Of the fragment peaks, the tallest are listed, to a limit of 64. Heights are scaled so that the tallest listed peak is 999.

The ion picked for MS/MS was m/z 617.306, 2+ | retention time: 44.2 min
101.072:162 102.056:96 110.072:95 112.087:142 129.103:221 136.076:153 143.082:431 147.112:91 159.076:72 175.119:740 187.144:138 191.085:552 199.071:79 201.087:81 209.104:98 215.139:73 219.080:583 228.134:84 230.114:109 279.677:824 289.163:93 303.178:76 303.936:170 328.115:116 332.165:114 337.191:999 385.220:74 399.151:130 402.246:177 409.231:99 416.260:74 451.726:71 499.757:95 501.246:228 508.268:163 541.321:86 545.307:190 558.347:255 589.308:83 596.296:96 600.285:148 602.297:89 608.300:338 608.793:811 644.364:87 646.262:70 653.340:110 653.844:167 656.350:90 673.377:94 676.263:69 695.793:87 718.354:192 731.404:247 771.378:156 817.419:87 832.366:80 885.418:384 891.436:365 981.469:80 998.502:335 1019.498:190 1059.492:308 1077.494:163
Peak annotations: 112.087 is imm R-NH3, 175.119 is y1, 191.085 is a2, 219.080 is b2, 228.134 is internal LN, 289.163 is y2, 332.165 is b3, 337.191 is y5 2+, 385.220 is y3-NH3, 402.246 is y3, 451.726 is y7 2+, 499.757 is y8-NH3 2+, 508.268 is y8 2+, 541.321 is y4-NH3, 558.347 is y4, 608.300 is p-H2O 2+, 608.793 is p-NH3 2+, 656.350 is y5-NH3, 673.377 is y5, 676.263 is b6, 771.378 is y6-NH3, 832.366 is b7, 885.418 is y7-NH3, 998.502 is y8-NH3, 1059.492 is b9
Likeliest peptide: SMLNDDRLNR
Certainty: 0.99
Molecular formula: C48H84N18O18S
Calculated monoisotopic mass: 1232.5932 Da
Explained intensity: 53%
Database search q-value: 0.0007
Protein match: Calcium-activated chloride channel regulator 1 (Clca1, Q9D7Z6)
Peptide ends: one end was not made by the enzyme
Residues the ladder does not order: S1-M2, N4-D5

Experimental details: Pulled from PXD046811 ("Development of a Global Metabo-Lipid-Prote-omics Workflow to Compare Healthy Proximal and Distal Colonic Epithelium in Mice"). The sample analysed here came from Mus musculus. Recorded for this sample: genotype: wild type; health: healthy. The protein sample was treated with trypsin for digestion. Instrument: Q Exactive HF-X, HCD.